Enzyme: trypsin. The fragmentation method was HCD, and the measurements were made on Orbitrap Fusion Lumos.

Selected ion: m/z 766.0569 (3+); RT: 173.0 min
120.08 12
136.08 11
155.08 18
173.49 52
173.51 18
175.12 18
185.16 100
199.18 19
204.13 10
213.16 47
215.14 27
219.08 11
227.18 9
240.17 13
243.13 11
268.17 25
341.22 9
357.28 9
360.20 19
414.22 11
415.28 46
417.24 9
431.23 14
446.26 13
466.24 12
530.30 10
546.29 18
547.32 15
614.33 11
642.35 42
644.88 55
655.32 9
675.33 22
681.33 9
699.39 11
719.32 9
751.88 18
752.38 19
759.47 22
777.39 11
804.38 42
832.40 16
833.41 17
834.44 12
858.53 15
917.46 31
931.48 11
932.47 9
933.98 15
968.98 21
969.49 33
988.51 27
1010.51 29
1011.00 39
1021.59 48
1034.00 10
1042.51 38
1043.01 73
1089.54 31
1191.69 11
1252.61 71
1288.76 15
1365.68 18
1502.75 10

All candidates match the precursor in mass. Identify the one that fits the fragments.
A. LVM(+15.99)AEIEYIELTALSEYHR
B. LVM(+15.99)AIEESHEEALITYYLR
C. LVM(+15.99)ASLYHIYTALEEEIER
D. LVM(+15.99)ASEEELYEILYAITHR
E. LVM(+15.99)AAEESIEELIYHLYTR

Answer: C

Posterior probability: 0.99
Annotation: Y immonium (136.08), y(1) (175.12), a(2) (185.16), b(2) (213.16), internal-M(+15.99)A (219.08), b(3) (360.20), internal-LYH (414.22), y(3) (417.24), b(4) (431.23), b(8)++ (466.24), y(4) (546.29), y(5) (675.33), y(12)++ (751.88), y(12)++ iso1 (752.38), y(6) (804.38), y(13)++ (833.41), y(7) (917.46), b(8) (931.48), y(16)++ (968.98), y(16)++ iso1 (969.49), y(8) (988.51), y(17)-CH4SO++ (1010.51), y(17)-CH4SO++ iso1 (1011.00), y(17)-NH3++ (1034.00), y(17)++ (1042.51), y(17)++ iso1 (1043.01), y(9) (1089.54), y(10) (1252.61), y(11) (1365.68), y(12) (1502.75)
Likely also present: EIPGIYVLSLEIGK (2+), giving y(2) (204.13), b(2) (243.13), y(4) (446.26), y(7) (759.47), y(8) (858.53), y(9) (1021.59), y(12) (1288.76)